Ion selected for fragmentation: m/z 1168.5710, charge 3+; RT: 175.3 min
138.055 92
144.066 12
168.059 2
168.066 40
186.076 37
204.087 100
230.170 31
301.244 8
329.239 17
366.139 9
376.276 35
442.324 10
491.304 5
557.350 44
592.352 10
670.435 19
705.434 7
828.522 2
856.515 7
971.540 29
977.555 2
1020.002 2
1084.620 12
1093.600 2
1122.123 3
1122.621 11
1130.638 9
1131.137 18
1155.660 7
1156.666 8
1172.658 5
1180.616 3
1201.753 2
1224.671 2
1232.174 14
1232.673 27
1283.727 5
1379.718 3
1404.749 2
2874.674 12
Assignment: [+229.1629]-VIDLWDLAQSANLTDK[+229.1629] plus an N-glycan near 1241 Da; its composition is open, taking the precursor as the M+2 isotope peak
Confidence: fairly high, 90%
Observed mass: 3502.691 Da
Assigned peaks: 138.055 = oxonium HexNAc fragment; 144.066 = oxonium HexNAc fragment; 168.066 = oxonium HexNAc-2H2O; 186.076 = oxonium HexNAc-H2O; 204.087 = oxonium HexNAc; 230.170 = cleaved tag; 301.244 = a1; 329.239 = b1; 366.139 = oxonium HexHexNAc; 376.276 = y1; 442.324 = b2; 491.304 = y2; 557.350 = b3; 592.352 = y3; 670.435 = b4; 705.434 = y4; 828.522 = a5; 856.515 = b5; 971.540 = b6; 977.555 = y7; 1084.620 = b7; 1130.638 = Y0++; 1131.137 = Y0++ isotope; 1155.660 = b8; 1156.666 = b8 isotope; 1232.174 = Y1++; 1232.673 = Y1++ isotope; 1283.727 = b9; 1404.749 = y11

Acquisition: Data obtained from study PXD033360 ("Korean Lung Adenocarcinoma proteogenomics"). Species sampled: Homo sapiens. Proteogenomic study of lung adenocarcinoma in never-smokers lacking EGFR and ALK alterations, integrating genome, transcriptome and TMT-based proteome and phosphoproteome of tumors and adjacent normal tissue. Tumors were classified into proliferation, immune, angiogenesis and metabolism subgroups with distinct outcomes. Each run is one high-pH fraction of a TMT 10-plex set mixing several patients' samples. Sample details: material: lung tissue; clinical group: never-smoker lung adenocarcinoma without EGFR or ALK alteration; extract: tryptic peptides, high-pH reversed-phase fraction, global proteome; fraction: 9. The peptides result from digestion with trypsin. Acquisition: HCD on Q Exactive.